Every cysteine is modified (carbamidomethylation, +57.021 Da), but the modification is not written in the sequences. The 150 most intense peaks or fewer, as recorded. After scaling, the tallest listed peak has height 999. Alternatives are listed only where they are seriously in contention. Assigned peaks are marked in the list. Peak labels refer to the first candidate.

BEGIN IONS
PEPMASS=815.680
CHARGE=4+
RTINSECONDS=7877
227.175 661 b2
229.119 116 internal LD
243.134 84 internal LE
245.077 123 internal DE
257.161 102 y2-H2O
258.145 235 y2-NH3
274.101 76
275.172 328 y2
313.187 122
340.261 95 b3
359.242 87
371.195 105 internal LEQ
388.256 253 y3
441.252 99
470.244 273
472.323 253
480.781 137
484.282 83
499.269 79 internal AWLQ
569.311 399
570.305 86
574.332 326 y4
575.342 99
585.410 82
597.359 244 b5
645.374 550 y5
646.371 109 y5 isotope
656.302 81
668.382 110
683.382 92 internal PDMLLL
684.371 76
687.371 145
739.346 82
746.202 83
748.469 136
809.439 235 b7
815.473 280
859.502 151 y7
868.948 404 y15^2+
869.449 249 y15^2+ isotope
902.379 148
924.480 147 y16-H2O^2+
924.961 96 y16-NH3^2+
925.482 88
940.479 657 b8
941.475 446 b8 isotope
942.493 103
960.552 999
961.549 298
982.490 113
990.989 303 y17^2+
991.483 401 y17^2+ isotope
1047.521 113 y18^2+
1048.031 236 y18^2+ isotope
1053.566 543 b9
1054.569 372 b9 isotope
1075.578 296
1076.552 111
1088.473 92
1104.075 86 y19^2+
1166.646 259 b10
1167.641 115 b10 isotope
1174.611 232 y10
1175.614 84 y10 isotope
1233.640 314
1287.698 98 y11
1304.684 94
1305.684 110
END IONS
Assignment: LLLEQPDMLLLDEPTNHLDAETIAWLQK (0.99)
Mods: none; Matched intensity: 61%; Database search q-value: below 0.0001; Source protein: Energy-dependent translational throttle protein EttA (ettA, A1B3K6); Taxon: Paracoccus denitrificans; Neutral mass: 3258.691 Da; Residues the ladder does not order: E4-Q5, P6-D7, D12-E13, P14-H17, D19-E21, T22-I23, Q27-K28

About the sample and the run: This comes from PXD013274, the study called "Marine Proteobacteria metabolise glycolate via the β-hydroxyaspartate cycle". The specimen is from Paracoccus denitrificans PD1222. Sample details: strain: PD1222; material: cells; time: mid-exponential phase; extract: SDS lysate, tryptic peptides (SP3). Digestion enzyme: trypsin. Measurements were performed with Q Exactive as the instrument.